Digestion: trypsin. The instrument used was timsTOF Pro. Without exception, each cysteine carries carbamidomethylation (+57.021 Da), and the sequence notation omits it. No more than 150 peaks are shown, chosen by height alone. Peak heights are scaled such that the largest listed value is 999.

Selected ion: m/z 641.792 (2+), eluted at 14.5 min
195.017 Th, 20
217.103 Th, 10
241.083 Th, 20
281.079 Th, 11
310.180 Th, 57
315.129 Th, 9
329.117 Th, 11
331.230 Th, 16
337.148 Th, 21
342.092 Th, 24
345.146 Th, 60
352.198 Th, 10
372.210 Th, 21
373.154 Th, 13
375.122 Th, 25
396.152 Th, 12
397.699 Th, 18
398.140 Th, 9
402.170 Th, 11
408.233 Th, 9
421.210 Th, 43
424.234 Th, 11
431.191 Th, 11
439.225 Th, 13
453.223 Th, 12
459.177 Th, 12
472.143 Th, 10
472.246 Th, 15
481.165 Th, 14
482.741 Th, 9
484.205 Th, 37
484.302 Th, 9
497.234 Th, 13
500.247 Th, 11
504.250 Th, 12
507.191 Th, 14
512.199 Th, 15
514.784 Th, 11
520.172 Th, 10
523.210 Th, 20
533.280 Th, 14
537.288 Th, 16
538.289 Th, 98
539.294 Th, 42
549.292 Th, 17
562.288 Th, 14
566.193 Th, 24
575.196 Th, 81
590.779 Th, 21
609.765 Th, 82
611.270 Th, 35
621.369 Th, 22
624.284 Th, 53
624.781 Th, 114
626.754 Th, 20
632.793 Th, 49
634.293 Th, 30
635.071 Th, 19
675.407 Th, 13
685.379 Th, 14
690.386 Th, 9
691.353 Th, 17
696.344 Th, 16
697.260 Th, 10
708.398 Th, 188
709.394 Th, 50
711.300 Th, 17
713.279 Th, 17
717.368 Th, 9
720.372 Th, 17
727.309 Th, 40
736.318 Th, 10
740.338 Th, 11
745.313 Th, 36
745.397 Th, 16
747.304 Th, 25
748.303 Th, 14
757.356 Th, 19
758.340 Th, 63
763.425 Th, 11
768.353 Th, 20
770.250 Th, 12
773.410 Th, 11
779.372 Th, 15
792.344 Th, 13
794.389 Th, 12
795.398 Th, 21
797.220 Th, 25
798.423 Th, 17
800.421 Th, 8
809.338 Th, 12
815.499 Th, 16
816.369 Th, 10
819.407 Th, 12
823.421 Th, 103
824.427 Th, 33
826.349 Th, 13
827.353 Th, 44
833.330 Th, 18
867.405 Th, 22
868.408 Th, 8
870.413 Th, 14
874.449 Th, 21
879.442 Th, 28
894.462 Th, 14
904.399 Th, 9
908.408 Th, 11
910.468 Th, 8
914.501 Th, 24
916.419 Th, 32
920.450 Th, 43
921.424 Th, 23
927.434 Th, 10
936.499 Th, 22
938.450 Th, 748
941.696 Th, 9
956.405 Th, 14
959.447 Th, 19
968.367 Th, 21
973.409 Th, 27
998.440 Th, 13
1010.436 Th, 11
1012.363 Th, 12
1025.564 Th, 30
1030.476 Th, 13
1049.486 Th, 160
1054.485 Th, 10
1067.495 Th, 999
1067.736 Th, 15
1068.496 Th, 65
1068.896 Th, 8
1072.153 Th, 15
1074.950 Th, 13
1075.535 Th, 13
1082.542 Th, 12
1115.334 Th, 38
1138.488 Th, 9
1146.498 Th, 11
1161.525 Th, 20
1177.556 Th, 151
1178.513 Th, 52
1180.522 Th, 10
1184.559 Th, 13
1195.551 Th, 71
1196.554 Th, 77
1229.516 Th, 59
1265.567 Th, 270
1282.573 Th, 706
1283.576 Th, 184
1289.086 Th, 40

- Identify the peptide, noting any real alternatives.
  SQEN(+0.98)DGIVEYK [99%]

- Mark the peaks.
  310.18,y2
345.15,b3
421.21,y3-H2O
439.23,y3
538.29,y4
539.29,y4 13C
575.20,b5
632.79,precursor-H2O++
690.39,y6-H2O
708.40,y6
745.31,b7
823.42,y7
824.43,y7 13C
826.35,b8-H2O
827.35,b8-NH3
920.45,y8-H2O
921.42,y8-NH3
938.45,y8
956.41,b9-NH3
973.41,b9
1049.49,y9-H2O
1067.50,y9
1068.50,y9 13C
1177.56,y10-H2O
1178.51,y10-NH3
1195.55,y10
1196.55,y10 13C

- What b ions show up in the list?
  b3, b5, b7 and b9.

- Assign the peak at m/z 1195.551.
  At m/z 1195.551: y10, corresponding to the last 10 residues (QENDGIVEYK), charge 1+.